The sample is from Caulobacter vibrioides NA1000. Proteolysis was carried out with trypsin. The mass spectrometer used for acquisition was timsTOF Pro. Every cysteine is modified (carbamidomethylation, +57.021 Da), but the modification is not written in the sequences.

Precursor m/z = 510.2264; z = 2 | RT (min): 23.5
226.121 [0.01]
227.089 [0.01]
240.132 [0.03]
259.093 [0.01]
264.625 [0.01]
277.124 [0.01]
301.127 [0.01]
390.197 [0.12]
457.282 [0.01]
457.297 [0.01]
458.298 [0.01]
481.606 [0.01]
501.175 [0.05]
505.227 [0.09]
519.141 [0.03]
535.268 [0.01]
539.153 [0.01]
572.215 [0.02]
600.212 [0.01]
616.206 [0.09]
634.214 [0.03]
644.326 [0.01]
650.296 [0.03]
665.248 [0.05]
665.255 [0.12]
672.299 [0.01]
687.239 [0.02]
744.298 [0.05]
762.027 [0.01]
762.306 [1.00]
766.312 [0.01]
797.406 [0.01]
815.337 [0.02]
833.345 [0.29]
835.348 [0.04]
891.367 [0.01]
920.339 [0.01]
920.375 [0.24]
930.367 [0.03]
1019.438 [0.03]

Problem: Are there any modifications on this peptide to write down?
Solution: The answer is no.

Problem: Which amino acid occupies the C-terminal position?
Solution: Lysine, i.e. K.

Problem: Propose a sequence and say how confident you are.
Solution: VSAPCDGADK
Conf.: 0.99

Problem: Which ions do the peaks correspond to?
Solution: 240.132 = b3-H2O; 390.197 = y4; 501.175 = int(PCDGA); 505.227 = y5; 616.206 = int(PCDGAD); 665.255 = y6; 744.298 = y7-H2O; 762.306 = y7; 815.337 = y8-H2O; 833.345 = y8; 920.375 = y9; 1019.438 = precursor

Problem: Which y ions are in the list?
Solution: y4, y5, y6, y7, y8 and y9.